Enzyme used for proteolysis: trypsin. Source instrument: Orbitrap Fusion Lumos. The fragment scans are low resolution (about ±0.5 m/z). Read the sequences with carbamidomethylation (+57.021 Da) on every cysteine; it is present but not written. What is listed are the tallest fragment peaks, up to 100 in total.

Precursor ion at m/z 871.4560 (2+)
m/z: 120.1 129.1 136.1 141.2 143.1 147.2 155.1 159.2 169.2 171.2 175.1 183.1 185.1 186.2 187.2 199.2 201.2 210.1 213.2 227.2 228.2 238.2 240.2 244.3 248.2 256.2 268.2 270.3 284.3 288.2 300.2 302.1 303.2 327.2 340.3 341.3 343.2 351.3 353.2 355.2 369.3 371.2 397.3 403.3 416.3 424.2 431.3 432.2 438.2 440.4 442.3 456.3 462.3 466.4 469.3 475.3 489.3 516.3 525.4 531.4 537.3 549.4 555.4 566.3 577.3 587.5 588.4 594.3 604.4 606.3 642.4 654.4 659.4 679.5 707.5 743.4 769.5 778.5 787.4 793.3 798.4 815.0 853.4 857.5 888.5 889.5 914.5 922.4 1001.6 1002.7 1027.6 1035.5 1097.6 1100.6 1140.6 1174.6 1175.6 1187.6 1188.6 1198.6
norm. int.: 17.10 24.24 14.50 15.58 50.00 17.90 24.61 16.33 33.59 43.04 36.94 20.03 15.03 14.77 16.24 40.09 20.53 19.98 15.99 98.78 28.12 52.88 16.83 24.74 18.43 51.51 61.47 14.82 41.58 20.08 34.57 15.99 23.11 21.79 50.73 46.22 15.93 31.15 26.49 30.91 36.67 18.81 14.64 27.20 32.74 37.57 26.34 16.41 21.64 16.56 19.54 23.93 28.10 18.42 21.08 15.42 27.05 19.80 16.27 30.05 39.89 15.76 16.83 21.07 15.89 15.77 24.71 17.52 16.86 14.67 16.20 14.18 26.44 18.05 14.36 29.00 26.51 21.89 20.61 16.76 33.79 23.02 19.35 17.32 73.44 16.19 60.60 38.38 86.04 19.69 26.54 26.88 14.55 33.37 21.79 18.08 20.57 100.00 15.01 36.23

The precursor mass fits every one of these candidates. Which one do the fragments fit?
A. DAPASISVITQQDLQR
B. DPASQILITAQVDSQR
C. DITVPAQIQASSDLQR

A, peptide DAPASISVITQQDLQR. Matches (b and y ions) = 18 for A, 6 for B and 4 for C.

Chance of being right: 0.99
Fragment ions: 1187.6 -> y10, 1001.6 -> y8, 888.5 -> y7, 256.2 -> a3, 284.3 -> b3, 537.3 -> b6-H2O, 424.2 -> b5-H2O, 175.1 -> y1, 169.2 -> b2-H2O, 1100.6 -> y9, 416.3 -> y3, 355.2 -> b4, 531.4 -> y4, 659.4 -> y5, 303.2 -> y2, 778.5 -> y14²⁺, 327.2 -> a4, 787.4 -> y6, 1002.7 -> y8+i, 442.3 -> b5, 594.3 -> y10²⁺, 555.4 -> b6, 159.2 -> a2, 187.2 -> b2, 642.4 -> b7, 889.5 -> y7+i, 1188.6 -> y10+i